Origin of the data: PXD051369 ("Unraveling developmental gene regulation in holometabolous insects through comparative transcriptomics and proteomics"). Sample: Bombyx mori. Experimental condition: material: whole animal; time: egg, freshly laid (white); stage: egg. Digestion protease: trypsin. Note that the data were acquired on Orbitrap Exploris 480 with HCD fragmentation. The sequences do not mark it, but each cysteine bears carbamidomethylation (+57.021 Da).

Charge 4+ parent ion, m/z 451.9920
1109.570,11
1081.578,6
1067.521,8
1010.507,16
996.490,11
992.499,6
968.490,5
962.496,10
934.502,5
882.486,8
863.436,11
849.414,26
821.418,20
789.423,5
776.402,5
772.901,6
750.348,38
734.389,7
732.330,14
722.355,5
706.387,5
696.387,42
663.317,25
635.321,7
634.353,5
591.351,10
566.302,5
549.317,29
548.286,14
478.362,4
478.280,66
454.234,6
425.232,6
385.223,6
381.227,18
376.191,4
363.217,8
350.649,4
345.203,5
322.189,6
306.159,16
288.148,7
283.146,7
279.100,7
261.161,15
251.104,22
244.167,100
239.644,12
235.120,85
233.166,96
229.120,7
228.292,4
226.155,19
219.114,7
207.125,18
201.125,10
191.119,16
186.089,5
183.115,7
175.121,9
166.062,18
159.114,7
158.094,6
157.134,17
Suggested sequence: FLDYLRDSVFAPHPK
Probability correct: 99%
Also possible: none close
Matched intensity: 69%
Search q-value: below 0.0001
Neutral mass: 1803.939 Da
Order taken from the database: F1-L2, Y4-D7, P14-K15
Ion assignments:
191.119  y3^2
201.125  int LD-CO
207.125  int PH-CO
219.114  int FA
226.155  y2-H2O
229.120  int LD
233.166  a2
235.120  int PH
239.644  y4^2
244.167  y2
251.104  int DY-CO
261.161  b2
279.100  int DY
306.159  int APH
363.217  y3-H2O
376.191  b3
381.227  y3
385.223  int LRD
478.280  y4
548.286  int DYLR
549.317  y5
696.387  y6
706.387  y12-H2O^2
772.901  y13^2
821.418  b14-NH3^2
882.486  y8
992.499  b8-H2O
1010.507  b8
1081.578  a9
1109.570  b9